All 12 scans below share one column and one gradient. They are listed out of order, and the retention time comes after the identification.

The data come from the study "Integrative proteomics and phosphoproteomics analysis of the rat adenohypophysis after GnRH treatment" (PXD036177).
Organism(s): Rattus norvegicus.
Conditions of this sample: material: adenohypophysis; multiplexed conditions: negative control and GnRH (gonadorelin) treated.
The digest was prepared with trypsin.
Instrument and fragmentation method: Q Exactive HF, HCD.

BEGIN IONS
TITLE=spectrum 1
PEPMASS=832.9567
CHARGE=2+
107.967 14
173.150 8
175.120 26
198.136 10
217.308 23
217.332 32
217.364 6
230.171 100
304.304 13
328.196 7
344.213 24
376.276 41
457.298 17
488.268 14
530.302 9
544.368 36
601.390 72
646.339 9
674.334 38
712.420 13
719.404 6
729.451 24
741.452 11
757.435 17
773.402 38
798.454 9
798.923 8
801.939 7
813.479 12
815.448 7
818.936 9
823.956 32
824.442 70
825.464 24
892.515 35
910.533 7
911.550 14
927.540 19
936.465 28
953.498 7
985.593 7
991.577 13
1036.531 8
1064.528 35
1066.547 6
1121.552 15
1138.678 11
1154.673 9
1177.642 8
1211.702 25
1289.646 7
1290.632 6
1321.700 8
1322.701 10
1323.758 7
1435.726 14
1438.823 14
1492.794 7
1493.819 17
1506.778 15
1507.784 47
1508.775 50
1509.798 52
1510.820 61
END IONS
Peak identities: y1 376.28, y3 544.37, y4 601.39, y5 729.45, y6 892.52, y7 991.58, y9 1177.64, y11 1321.70, b1 344.21, b3 488.27, b5 674.33, b6 773.40, b7 936.47, b8 1064.53, b9 1121.55, b11 1289.65, y5-NH3 712.42, a5 646.34, a8 1036.53, parent-H2O^2 823.96, parent-NH3^2 824.44, cleaved tag 230.17, y11 13C 1322.70
Best candidate: (tmt)-NGSGEVYQGPAK(tmt), 0.99
tR = 22.1 min

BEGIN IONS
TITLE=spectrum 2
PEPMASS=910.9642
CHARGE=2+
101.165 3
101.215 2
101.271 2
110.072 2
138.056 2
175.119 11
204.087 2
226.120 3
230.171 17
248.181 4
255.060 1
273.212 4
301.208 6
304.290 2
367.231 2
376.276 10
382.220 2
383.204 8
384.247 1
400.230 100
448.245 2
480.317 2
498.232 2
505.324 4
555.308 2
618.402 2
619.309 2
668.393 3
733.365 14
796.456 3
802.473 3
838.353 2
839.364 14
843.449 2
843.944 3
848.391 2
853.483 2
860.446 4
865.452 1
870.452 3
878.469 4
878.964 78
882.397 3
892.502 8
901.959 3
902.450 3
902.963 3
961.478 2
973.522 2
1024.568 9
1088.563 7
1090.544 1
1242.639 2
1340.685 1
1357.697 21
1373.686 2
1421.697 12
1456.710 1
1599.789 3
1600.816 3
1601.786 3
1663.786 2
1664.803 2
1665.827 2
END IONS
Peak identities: y1 175.12, y3 400.23, y6 733.37, y7 848.39, y8 961.48, y12 1373.69, b1 301.21, b2 448.25, b4 619.31, b6 860.45, b8 1088.56, b11 1421.70, y3-H2O 382.22, y3-NH3 383.20, y4-NH3 498.23, b2-CH4SO 384.25, b4-CH4SO 555.31, b5-CH4SO 668.39, b6-CH4SO 796.46, b8-CH4SO 1024.57, b11-CH4SO 1357.70, a1 273.21, parent-CH4SO^2 878.96, parent-H2O^2 901.96, parent-NH3^2 902.45, internal-PQ 226.12, cleaved tag 230.17
Best candidate: (tmt)-AM(ox)GNLQIDFADPQR, 0.99
tR = 39.4 min

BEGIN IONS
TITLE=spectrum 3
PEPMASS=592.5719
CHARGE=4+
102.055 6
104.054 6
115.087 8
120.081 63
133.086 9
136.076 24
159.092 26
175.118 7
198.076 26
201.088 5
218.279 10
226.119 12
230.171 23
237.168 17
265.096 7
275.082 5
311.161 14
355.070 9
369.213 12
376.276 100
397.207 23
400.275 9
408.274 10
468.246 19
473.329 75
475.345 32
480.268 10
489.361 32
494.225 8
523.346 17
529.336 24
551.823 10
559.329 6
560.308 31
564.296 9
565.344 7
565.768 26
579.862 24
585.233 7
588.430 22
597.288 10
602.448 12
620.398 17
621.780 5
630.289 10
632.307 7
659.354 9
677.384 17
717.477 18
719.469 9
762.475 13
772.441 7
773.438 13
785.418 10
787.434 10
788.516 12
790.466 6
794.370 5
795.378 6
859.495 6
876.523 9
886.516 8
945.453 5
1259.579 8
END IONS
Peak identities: y1 376.28, y2 473.33, y2^2 237.17, y3 620.40, y4 719.47, b2 400.28, b3 560.31, b5 785.42, b6 945.45, b9 1259.58, immonium E 102.06, immonium F 120.08, immonium Y 136.08, cleaved tag 230.17
Best candidate: (tmt)-VAC(cam)PQC(cam)NAEYLIVFPK(tmt), 0.99
tR = 49.1 min

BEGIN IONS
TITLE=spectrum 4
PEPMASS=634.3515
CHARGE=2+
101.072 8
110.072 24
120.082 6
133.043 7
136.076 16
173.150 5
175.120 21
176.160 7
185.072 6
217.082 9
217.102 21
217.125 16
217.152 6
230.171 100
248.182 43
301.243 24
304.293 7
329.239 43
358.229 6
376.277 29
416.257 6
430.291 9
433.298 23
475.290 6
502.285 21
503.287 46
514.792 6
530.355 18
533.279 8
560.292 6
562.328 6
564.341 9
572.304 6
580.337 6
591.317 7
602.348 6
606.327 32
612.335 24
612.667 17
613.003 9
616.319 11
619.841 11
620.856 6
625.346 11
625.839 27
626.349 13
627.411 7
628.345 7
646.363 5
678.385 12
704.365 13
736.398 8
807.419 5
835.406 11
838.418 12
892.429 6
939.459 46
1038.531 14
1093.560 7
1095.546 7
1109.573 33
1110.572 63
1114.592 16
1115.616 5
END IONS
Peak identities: y1 376.28, y2 433.30, y3 564.34, y4 678.39, y5 838.42, y6 939.46, b1 329.24, b2 430.29, b4 704.37, b5 835.41, b6 892.43, b3-H2O 572.30, a1 301.24, a3 562.33, parent-H2O^2 625.35, parent-NH3^2 625.84, immonium C(cam) 133.04, cleaved tag 230.17
Best candidate: (tmt)-VTC(cam)NMGK(tmt), 0.99
tR = 22.6 min

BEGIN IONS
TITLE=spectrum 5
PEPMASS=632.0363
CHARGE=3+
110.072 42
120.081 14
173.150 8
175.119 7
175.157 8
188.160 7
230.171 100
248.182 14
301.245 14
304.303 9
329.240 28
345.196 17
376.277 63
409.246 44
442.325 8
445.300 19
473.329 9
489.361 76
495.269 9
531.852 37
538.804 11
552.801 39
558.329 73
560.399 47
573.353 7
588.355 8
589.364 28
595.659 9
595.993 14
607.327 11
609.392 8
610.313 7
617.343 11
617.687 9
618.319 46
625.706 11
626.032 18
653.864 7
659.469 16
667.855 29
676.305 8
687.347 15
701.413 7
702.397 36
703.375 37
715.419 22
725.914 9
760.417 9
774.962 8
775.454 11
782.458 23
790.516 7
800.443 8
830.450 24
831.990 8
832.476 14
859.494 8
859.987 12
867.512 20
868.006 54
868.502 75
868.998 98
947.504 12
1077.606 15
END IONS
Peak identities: y1 376.28, y2 489.36, y3 560.40, y4 659.47, y5 790.52, y8 1077.61, y10^2 775.45, b1 345.20, b3^2 409.25, b6^2 552.80, b7^2 618.32, b8^2 667.86, b9^2 703.38, parent-H2O^3 626.03, cleaved tag 230.17
Best candidate: (tmt)-DK(tmt)DTGEMVALK(tmt), 0.99
tR = 33.2 min

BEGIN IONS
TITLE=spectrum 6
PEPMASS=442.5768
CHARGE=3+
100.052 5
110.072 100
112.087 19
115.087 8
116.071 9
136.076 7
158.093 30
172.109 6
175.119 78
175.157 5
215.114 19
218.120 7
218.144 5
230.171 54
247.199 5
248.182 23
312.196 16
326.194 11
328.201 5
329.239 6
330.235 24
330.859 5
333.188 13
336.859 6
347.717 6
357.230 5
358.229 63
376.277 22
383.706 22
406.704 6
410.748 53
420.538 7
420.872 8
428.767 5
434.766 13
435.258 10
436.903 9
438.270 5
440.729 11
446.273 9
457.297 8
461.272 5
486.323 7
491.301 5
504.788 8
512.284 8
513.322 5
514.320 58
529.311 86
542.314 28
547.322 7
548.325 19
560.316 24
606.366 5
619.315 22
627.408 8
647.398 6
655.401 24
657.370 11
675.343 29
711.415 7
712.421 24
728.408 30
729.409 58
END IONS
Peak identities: y1 175.12, y3 333.19, y4 446.27, y5 560.32, y6 675.34, y7^2 406.70, b3 457.30, b4 514.32, b5^2 326.19, b6^2 383.71, b7^2 440.73, y1-NH3 158.09, a4 486.32, parent-NH3^3 436.90, immonium H 110.07, immonium R-NH3 112.09, cleaved tag 230.17
Best candidate: (tmt)-GIGGHDNISAR, 0.99
tR = 14.0 min

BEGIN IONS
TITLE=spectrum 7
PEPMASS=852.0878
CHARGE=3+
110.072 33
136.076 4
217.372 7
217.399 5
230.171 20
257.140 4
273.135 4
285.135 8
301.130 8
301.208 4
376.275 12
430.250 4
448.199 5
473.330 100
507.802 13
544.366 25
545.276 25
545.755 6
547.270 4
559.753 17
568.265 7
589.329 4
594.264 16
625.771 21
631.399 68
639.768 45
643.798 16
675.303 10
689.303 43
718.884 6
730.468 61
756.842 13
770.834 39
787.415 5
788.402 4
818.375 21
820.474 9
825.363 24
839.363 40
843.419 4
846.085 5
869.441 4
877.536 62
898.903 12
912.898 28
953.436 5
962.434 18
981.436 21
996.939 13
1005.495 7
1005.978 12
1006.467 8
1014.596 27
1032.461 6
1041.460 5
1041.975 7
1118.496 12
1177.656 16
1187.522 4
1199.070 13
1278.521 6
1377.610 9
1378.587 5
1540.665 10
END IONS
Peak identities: y1 376.28, y2 473.33, y3 544.37, y4 631.40, y5 730.47, y6 877.54, y7 1014.60, y7^2 507.80, y8 1177.66, y8^2 589.33, y10^2 718.88, y11^2 787.42, y15^2 1005.50, b1 301.21, b2 430.25, b3 545.28, b6 818.38, b7 981.44, b8 1118.50, b8^2 559.75, b9 1278.52, b9^2 639.77, b10^2 689.30, b11 1540.67, b11^2 770.83, b12^2 839.36, b13^2 912.90, b14^2 962.43, b16^2 1041.46, b14-H2O^2 953.44, b15-H2O^2 996.94, b16-H2O^2 1032.46, parent-H2O^3 846.09, internal-HF-CO 257.14, internal-YH-CO 273.14, internal-HF 285.14, internal-YH 301.13, internal-YHF 448.20, internal-VYHF 547.27, immonium H 110.07, immonium Y 136.08, cleaved tag 230.17
Best candidate: (tmt)-AEDSGEYHC(cam)VYHFVSAPK(tmt), 0.99
tR = 33.1 min

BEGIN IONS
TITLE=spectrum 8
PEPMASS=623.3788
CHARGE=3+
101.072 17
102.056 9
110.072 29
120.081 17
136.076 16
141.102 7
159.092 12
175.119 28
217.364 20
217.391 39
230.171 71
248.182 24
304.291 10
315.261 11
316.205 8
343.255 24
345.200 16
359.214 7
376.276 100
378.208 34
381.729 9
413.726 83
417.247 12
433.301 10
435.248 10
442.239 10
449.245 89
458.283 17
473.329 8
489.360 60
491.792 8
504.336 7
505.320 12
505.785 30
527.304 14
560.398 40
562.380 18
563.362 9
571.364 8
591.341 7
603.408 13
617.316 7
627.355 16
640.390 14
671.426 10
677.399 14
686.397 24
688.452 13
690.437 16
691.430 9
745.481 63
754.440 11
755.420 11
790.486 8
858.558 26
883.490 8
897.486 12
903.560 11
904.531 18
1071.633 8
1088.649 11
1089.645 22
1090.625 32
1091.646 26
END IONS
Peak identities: y1 376.28, y2 489.36, y3 560.40, y4 688.45, y5 745.48, y6 858.56, b1 343.26, b3 627.36, b4 755.42, b4^2 378.21, b5^2 413.73, b6 897.49, b6^2 449.25, b7^2 505.79, y4-NH3 671.43, a1 315.26, immonium Q 101.07, immonium H 110.07, cleaved tag 230.17
Best candidate: (tmt)-LM(ox)HQAALLGQALK(tmt), 0.99
tR = 40.2 min

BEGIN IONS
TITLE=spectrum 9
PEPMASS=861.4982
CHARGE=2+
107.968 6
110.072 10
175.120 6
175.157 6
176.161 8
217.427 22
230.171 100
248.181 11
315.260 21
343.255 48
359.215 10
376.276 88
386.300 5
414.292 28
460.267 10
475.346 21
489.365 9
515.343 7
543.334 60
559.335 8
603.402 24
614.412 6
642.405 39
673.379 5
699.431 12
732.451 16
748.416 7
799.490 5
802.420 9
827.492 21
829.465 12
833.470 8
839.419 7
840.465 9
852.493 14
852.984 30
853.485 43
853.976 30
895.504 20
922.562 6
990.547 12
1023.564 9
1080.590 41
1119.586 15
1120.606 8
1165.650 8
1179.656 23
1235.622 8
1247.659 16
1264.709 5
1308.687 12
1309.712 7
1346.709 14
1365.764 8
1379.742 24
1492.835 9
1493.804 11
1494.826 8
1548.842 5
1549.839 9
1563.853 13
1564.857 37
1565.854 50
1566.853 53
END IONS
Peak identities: y1 376.28, y2 475.35, y3 603.40, y4 732.45, y5 895.50, y6 1023.56, y7 1080.59, y8 1179.66, y9 1308.69, y10 1379.74, b1 343.26, b2 414.29, b3 543.33, b4 642.41, b5 699.43, b6 827.49, b7 990.55, b8 1119.59, b9 1247.66, b10 1346.71, a1 315.26, a2 386.30, a3 515.34, a4 614.41, a6 799.49, parent-H2O^2 852.49, parent-NH3^2 852.98, cleaved tag 230.17, parent-NH3^2 13C 853.49
Best candidate: (tmt)-LAEVGQYEQVK(tmt), 0.99
Likely co-fragmented peptide: (tmt)-ETVNETGFQLK(tmt), charge 2, m/z 862.49; its peaks: b5 802.42, y6 922.56, y8 1165.65, y9 1264.71, y10 1365.76
tR = 38.2 min

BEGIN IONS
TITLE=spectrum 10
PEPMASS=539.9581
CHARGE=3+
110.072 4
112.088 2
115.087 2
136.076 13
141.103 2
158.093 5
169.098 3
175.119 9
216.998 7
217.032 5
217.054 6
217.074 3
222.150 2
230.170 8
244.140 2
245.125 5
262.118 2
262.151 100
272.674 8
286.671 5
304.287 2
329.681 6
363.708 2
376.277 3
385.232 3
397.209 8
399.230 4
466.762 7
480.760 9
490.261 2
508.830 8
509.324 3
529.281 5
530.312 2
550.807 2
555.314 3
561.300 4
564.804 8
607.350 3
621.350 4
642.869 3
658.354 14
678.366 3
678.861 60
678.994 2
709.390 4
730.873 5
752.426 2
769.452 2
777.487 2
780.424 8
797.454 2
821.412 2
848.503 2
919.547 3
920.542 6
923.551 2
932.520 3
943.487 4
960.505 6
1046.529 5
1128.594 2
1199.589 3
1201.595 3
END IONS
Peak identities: y1 175.12, y2 262.15, y4 490.26, y5 561.30, y6 658.35, y6^2 329.68, y7 821.41, y10 1046.53, b2^2 222.15, b3^2 286.67, b5^2 363.71, b6 797.45, b6^2 399.23, b7 960.51, b7^2 480.76, b8^2 529.28, b9 1128.59, b9^2 564.80, b10^2 621.35, b11^2 678.86, y1-NH3 158.09, y2-H2O 244.14, y2-NH3 245.13, b3-NH3 555.31, b5-NH3 709.39, b6-NH3 780.42, b7-NH3 943.49, a6 769.45, a7 932.52, internal-PA-CO 141.10, internal-PA 169.10, internal-PALD 397.21, immonium R-NH3 112.09, immonium Y 136.08, cleaved tag 230.17
Best candidate: (tmt)-GREPGAYPALDSR, 0.99
tR = 19.5 min

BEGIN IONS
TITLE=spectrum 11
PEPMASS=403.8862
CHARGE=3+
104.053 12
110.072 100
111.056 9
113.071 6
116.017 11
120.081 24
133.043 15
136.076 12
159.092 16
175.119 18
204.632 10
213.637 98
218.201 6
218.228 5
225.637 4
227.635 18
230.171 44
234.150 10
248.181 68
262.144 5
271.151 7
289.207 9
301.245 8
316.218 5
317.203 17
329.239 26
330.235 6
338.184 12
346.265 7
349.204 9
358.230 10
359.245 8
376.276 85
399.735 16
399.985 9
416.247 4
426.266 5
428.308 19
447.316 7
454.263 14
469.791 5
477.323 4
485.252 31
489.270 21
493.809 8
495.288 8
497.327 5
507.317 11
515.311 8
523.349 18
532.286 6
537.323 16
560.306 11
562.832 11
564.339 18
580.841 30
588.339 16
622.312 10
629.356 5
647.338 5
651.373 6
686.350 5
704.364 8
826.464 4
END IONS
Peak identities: y1 175.12, y2 338.18, y3 485.25, y4 622.31, b1 329.24, b2 428.31, b3 588.34, a1 301.25, immonium H 110.07, immonium F 120.08, immonium C(cam) 133.04, immonium Y 136.08, cleaved tag 230.17
Best candidate: (tmt)-VVC(cam)HFYR, 0.99
Likely co-fragmented peptide: (tmt)-VC(cam)ASGMK(tmt), charge 3, m/z 404.23; its peaks: y1 376.28, b2 489.27, y2 507.32, b3 560.31, y3 564.34, b4 647.34, y4 651.37, b5 704.36
tR = 22.6 min

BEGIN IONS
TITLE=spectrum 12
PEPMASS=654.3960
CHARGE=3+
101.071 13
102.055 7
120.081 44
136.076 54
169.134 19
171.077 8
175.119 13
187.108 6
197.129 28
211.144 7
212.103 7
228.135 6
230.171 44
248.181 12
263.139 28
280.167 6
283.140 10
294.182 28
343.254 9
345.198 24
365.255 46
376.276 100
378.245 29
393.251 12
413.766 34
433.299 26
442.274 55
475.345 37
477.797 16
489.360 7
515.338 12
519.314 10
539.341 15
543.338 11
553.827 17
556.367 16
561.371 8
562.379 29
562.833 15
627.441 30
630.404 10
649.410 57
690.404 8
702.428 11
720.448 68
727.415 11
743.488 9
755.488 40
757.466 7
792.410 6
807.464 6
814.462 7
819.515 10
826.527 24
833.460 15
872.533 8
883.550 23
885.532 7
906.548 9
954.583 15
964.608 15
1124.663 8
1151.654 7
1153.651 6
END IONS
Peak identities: y1 376.28, y2 475.35, y3 562.38, y4 649.41, y5 720.45, y6 819.52, y7 906.55, b3 543.34, b5 755.49, b6 826.53, b7 883.55, b8 954.58, b10-H2O 1124.66, a3 515.34, internal-VAG 228.14, immonium E 102.06, cleaved tag 230.17
Best candidate: (tmt)-ELALVAGATSVASSVK(tmt), 0.98
tR = 48.2 min